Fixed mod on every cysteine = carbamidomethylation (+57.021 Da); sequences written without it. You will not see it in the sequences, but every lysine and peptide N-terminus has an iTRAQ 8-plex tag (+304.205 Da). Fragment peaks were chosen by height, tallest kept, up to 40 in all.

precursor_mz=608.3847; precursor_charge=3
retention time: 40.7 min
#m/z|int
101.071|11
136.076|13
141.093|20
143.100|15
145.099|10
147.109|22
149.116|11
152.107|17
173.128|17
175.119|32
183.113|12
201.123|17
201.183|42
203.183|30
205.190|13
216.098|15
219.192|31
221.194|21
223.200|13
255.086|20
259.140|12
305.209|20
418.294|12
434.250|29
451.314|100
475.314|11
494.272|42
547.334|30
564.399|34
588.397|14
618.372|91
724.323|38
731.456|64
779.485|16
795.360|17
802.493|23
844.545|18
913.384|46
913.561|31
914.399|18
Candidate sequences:
* ELALLSLSQIK [very high, 99%]
Modifications: only the fixed ones
Molecular formula: C69[13C]14H147N19[15N]2O23
Calculated monoisotopic mass: 1822.1389 Da
Share of listed intensity explained: 42%
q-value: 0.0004
Source protein: Transcription antitermination protein NusB (nusB, B0JGZ3)
Location: 13-23
Organism: Microcystis aeruginosa
Precursor neutral mass: 1822.132 Da
Residues the ladder does not order: S6-L7, S8-Q9
Fragment annotation: 451.314 -> y1+, 564.399 -> y2+, 779.485 -> y4+, 434.250 -> b1+, 547.334 -> b2+, 618.372 -> b3+, 731.456 -> b4+, 844.545 -> b5+, 913.561 -> b6-H2O+, 101.071 -> imm. Q, 305.209 -> intact tag

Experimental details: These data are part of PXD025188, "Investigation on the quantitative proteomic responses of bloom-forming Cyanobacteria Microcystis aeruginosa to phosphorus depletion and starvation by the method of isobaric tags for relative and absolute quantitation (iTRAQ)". Derived from Microcystis aeruginosa. Experimental condition: strain: FACHB-905; material: cells; medium: BG-11 with varied phosphorus; time: 7 days; mixed conditions: phosphorus 5.4 mg/L (2 replicates), 0.054 mg/L (3 replicates), 0 mg/L (3 replicates); fraction: SCX fraction 5. Proteins were digested with trypsin. The peptide ions were fragmented by HCD; the mass spectrometer was Q Exactive HF.